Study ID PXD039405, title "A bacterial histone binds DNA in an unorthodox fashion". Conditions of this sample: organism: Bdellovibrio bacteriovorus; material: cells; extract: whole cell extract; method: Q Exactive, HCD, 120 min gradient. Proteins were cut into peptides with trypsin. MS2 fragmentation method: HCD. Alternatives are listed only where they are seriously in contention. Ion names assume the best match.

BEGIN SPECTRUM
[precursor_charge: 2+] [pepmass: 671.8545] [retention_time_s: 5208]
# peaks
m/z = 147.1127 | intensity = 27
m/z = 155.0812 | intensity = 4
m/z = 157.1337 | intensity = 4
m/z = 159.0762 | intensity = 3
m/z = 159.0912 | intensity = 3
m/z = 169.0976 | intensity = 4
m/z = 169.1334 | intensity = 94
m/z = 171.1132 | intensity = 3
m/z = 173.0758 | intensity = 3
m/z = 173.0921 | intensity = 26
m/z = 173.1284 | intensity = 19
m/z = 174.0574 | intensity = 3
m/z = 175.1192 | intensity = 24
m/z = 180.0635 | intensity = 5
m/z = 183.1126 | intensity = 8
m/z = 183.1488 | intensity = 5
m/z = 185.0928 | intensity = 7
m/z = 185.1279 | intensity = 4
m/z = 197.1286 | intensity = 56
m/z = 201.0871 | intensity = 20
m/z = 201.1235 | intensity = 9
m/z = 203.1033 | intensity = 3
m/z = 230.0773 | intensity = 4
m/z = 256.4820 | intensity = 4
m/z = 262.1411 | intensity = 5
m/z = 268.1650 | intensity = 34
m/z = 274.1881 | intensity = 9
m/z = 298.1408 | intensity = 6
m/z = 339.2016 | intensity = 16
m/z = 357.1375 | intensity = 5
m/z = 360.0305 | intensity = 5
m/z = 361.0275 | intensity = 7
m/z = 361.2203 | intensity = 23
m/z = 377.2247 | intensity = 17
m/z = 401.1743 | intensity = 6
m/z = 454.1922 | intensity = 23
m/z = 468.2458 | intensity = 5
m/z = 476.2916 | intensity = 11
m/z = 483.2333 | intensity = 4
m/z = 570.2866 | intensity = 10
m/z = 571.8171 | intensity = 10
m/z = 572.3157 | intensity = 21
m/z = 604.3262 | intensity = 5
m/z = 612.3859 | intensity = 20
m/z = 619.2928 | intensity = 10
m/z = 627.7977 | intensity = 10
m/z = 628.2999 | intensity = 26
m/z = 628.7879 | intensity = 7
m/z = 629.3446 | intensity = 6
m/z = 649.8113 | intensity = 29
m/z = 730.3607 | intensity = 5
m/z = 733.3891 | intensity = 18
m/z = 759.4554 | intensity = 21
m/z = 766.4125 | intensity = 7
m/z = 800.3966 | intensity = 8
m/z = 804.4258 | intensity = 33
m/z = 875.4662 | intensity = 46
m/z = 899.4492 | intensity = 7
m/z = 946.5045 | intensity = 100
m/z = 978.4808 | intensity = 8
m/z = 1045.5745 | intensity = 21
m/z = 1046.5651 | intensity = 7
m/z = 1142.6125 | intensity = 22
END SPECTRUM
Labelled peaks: 147.1127 is y1, 173.0921 is a2, 201.0871 is b2, 268.1650 is int. PVA, 298.1408 is b3, 339.2016 is int. PVAA, 377.2247 is y3, 468.2458 is b5, 476.2916 is y4, 571.8171 is y11^2+, 733.3891 is y6, 804.4258 is y7, 875.4662 is y8, 946.5045 is y9, 1045.5745 is y10, 1142.6125 is y11
Peptide candidates: {"AEPVAAAEQVMVK": 0.99}
Mods: none | Calculated mass: 1341.6962 Da | Intensity explained: 42% | Backbone bonds with an ion: 9 of 12 | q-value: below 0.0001 | Source protein: histidine kinase (Bd3126, Q6MIM8) | Protein positions: 621-633 | Species: Bdellovibrio bacteriovorus | Neutral mass: 1341.694 Da | Residues the ladder does not order: A1-E2, E8-Q9, M11-V12